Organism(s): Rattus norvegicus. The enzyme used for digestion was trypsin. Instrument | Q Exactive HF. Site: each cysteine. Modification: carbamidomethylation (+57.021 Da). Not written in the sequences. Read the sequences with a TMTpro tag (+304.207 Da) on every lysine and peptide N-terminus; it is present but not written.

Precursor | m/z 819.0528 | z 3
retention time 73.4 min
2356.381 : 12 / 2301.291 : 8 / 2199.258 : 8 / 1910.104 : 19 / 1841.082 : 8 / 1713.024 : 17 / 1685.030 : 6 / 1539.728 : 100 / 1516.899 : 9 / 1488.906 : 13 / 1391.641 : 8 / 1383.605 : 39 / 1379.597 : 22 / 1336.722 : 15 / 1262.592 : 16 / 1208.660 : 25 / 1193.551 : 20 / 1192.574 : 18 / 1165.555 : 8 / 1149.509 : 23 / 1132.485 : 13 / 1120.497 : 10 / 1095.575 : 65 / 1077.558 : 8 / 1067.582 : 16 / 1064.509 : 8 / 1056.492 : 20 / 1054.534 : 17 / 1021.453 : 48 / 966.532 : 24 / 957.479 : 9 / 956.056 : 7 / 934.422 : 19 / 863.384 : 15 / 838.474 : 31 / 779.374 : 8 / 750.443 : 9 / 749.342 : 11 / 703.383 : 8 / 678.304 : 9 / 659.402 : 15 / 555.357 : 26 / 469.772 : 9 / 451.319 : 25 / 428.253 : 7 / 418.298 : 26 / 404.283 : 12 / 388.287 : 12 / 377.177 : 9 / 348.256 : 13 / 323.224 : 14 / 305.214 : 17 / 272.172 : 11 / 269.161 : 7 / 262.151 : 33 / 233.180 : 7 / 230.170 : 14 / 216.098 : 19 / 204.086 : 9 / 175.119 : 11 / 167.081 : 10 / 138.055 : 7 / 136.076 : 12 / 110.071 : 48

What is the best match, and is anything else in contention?
IHVS(ph)DQELQSANASVDDSR, 0.99

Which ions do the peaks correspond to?
H immonium = 110.071 | y1 = 175.119 | internal QS = 216.098 | y2 = 262.151 | whole tag = 305.214 | y3 = 377.177 | b1 = 418.298 | b2 = 555.357 | y6 = 678.304 | y7 = 749.342 | b5-H3PO4 = 838.474 | y8 = 863.384 | y9 = 934.422 | b6-H3PO4 = 966.532 | y10 = 1021.453 | b6 = 1064.509 | b7-H3PO4 = 1095.575 | y11-NH3 = 1132.485 | y11 = 1149.509 | a7 = 1165.555 | b7 = 1193.551 | b8-H3PO4 = 1208.660 | y12 = 1262.592 | b9-H3PO4 = 1336.722 | y13 = 1391.641

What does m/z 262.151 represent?
m/z 262.151 is labelled y2, which refers to the last 2 residues (SR), charge 1+.

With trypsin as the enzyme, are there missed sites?
Missed sites: 0.